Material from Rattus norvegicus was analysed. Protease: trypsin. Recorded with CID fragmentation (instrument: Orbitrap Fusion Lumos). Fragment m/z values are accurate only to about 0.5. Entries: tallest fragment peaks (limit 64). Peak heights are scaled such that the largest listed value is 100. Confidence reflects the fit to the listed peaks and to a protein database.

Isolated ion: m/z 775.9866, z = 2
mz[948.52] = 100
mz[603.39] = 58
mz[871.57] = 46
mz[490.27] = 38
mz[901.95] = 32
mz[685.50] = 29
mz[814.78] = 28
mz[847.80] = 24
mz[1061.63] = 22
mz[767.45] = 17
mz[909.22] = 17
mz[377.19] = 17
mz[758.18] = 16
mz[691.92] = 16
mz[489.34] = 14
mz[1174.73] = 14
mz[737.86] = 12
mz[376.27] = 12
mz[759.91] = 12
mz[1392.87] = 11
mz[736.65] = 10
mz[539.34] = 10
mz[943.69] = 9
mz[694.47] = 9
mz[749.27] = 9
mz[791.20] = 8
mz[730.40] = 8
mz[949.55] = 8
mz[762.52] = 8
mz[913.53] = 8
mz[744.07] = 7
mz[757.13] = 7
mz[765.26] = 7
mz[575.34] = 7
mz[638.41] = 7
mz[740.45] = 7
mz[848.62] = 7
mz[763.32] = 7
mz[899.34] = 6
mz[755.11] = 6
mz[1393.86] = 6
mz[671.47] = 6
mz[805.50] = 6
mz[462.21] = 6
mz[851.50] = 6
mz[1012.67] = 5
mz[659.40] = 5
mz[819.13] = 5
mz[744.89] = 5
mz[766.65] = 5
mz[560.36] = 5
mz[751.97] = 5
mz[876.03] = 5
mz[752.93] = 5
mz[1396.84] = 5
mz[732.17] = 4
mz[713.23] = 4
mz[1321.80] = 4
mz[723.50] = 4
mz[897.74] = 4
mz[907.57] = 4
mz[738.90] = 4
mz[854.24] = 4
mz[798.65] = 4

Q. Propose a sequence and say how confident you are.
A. (tmt)-FIIPNVVK(tmt)Y - 99%

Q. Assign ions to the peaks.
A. b1 (377.19) | a2 (462.21) | b2 (490.27) | y2 (539.34) | a3 (575.34) | b3 (603.39) | y3 (638.41) | b8(2+) (685.50) | y5 (851.50) | b6 (913.53) | y6 (948.52) | y6+i (949.55) | b7 (1012.67) | y7 (1061.63) | y8 (1174.73)

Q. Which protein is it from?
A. L-lactate dehydrogenase A chain (Ldha, P04642), residues 119 to 127 (not unique: other genes encoding it, 4).

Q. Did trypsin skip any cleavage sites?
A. The peptide has 1, after K8.